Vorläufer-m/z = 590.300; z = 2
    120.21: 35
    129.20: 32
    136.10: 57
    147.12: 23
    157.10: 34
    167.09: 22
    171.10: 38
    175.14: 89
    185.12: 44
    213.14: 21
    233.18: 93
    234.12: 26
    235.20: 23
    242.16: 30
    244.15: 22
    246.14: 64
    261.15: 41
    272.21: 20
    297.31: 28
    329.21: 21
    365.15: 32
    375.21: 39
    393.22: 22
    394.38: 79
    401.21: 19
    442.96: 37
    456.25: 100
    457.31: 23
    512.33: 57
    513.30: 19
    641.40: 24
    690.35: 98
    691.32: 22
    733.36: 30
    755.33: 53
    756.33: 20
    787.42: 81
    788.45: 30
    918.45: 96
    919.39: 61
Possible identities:
* [Gln->pyro-Glu]-QPSPPPHPSPR	0.95
Modifications: cyclisation to pyroglutamate on the N-terminus | Formula: C53H78N16O15 | Explained intensity: 41% | Backbone bonds with an ion: 7 of 10 | Protein match: Protein disulfide isomerase Creld1 (Creld1, Q91XD7) | Location: 30-40 | Measured neutral mass: 1178.585 Da | Residues whose order the peaks leave open: Q1-S3, P8-S9
Peak assignments:
    120.21: 35 <unknown>
    129.20: 32 <unknown>
    136.10: 57 <unknown>
    147.12: 23 <unknown>
    157.10: 34 <y1-H2O>
    167.09: 22 <unknown>
    171.10: 38 <unknown>
    175.14: 89 <y1>
    185.12: 44 <unknown>
    213.14: 21 <unknown>
    233.18: 93 <unknown>
    234.12: 26 <unknown>
    235.20: 23 <unknown>
    242.16: 30 <unknown>
    244.15: 22 <unknown>
    246.14: 64 <unknown>
    261.15: 41 <unknown>
    272.21: 20 <y2>
    297.31: 28 <y5^2>
    329.21: 21 <unknown>
    365.15: 32 <unknown>
    375.21: 39 <b4-H2O>
    393.22: 22 <b4>
    394.38: 79 <y7^2>
    401.21: 19 <unknown>
    442.96: 37 <y8^2>
    456.25: 100 <y4>
    457.31: 23 <y4 M+1>
    512.33: 57 <unknown>
    513.30: 19 <unknown>
    641.40: 24 <unknown>
    690.35: 98 <y6>
    691.32: 22 <y6 M+1>
    733.36: 30 <unknown>
    755.33: 53 <unknown>
    756.33: 20 <unknown>
    787.42: 81 <y7>
    788.45: 30 <y7 M+1>
    918.45: 96 <unknown>
    919.39: 61 <unknown>

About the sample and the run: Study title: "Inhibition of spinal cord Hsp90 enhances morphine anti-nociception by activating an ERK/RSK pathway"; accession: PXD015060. Species sampled: Mus musculus. Recorded for this sample: material: spinal cord lysate; extract: SDS-PAGE gel slice, in-gel trypsin digest. Source instrument: Orbitrap Fusion Lumos. MS2 resolution: low (0.5 m/z tolerance).